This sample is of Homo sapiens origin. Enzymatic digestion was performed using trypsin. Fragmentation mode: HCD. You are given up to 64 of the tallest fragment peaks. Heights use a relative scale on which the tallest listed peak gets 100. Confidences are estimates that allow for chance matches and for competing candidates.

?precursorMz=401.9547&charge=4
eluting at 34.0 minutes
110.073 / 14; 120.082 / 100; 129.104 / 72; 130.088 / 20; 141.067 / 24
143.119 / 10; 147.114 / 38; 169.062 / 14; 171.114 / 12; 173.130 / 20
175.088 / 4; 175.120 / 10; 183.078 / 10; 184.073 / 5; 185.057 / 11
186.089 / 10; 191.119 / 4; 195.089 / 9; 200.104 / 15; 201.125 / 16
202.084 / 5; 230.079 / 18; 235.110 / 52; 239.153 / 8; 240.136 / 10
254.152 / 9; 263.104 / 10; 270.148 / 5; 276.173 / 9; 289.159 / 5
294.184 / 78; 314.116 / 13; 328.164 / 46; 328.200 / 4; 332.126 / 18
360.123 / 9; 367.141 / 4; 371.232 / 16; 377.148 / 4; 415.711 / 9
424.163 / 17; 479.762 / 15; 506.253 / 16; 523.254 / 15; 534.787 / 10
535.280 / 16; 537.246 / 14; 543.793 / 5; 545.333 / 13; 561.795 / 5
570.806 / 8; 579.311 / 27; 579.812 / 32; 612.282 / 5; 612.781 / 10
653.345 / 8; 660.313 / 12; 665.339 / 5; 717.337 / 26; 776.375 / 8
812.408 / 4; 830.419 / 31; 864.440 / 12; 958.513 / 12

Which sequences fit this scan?
ANDFAQKLGHNDFK (99%)

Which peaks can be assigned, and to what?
{"H immonium": 110.073, "F immonium": 120.082, "y1-H2O+": 129.104, "y1-NH3+": 130.088, "internal LG-CO": 143.119, "y1+": 147.114, "b2-NH3+": 169.062, "internal LG": 171.114, "b2+": 186.089, "internal GH": 195.089, "internal AQ": 200.104, "internal ND-CO": 202.084, "internal ND": 230.079, "internal DF-CO": 235.110, "internal DF": 263.104, "y2-H2O+": 276.173, "y2+": 294.184, "internal AQK": 328.200, "internal HND": 367.141, "internal NDF": 377.148, "y7++": 415.711, "internal GHND": 424.163, "y8++": 479.762, "y4+": 523.254, "y9-H2O++": 534.787, "y9-NH3++": 535.280, "y9++": 543.793, "y10++": 579.311, "y10++ M+1": 579.812, "y5+": 660.313, "y6+": 717.337, "y7-H2O+": 812.408, "y7+": 830.419, "y8+": 958.513}

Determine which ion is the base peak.
The ion F immonium gives the peak at m/z 120.082; it corresponds to the immonium ion of phenylalanine.

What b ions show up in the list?
b2.

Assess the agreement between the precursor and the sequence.
The m/z should be 401.9509 in theory, so the error is +9.6 ppm.